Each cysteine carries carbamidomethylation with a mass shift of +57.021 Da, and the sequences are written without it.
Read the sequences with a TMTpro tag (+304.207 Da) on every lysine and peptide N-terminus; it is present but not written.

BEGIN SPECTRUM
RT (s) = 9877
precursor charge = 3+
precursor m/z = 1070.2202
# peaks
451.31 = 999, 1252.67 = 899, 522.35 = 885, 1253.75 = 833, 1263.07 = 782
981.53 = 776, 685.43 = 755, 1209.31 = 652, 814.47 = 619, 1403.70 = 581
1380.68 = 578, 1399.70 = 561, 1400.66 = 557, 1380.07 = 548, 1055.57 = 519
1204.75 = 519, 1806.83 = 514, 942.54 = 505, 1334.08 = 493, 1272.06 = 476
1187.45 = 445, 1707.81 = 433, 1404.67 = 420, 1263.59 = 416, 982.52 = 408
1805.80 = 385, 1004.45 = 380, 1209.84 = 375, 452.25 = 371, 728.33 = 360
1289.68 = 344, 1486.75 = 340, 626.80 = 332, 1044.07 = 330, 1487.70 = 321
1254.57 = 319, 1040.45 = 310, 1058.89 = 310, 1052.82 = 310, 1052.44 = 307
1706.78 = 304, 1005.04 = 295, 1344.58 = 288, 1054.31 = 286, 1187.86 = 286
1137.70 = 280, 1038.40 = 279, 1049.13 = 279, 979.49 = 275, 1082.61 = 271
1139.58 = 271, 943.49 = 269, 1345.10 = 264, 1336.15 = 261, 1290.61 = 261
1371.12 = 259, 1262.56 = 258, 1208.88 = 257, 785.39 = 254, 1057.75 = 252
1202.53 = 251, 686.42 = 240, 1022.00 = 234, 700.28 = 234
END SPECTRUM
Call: FFEGPVTGIFSGYVNSM(+15.99)LQEYAK [99%]
PTMs: oxidation on M17
Formula: C137[13C]14H224N28[15N]4O42S
Theoretical neutral mass: 3207.6448 Da
Matched intensity: 56%
Cleavages seen: 18 of 22
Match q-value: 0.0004
From protein: Exportin-2 (CSE1L, P55060)
Location: 396-418
Precursor neutral mass: 3207.639 Da
Residues the ladder does not order: F1-E3, P5-V6, G12-Y13
Fragment annotation: 451.31 -> y1, 522.35 -> y2, 685.43 -> y3, 686.42 -> y3 isotope, 700.28 -> b10++ or a3, 728.33 -> b3, 785.39 -> b4, 814.47 -> y4, 942.54 -> y5, 943.49 -> y5 isotope, 981.53 -> b6, 982.52 -> b6 isotope, 1004.45 -> b16++, 1055.57 -> y6, 1082.61 -> b7, 1139.58 -> b8, 1202.53 -> y7, 1252.67 -> b9, 1253.75 -> b9 isotope, 1263.07 -> b20++, 1289.68 -> y8, 1290.61 -> y8 isotope, 1344.58 -> b21++, 1380.07 -> b22++, 1399.70 -> b10, 1400.66 -> b10 isotope, 1403.70 -> y9, 1404.67 -> y9 isotope, 1486.75 -> b11, 1487.70 -> b11 isotope, 1706.78 -> b13

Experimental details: Organism of origin: Homo sapiens. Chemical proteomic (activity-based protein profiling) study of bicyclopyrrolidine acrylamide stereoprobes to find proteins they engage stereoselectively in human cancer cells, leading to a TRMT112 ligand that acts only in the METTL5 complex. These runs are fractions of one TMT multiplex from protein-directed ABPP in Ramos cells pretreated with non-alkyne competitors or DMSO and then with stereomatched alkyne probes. Recorded for this sample: strain: Ramos; material: cells; extract: streptavidin enrichment of probe-labelled proteins (protein-directed ABPP); method: TMT multiplex, MS3, Orbitrap; multiplexed conditions: DMSO or competitors FWG-1A, FWG-1B, FWG-2A, FWG-2B (50 µM, 3 h) followed by alkyne probes FWG-3A, FWG-3B, FWG-4A, FWG-4B (10 µM, 1 h); fraction: 10. Cleaved with trypsin. The experiment used CID for fragmentation. Fragments were measured at unit resolution, so match them within 0.5 m/z.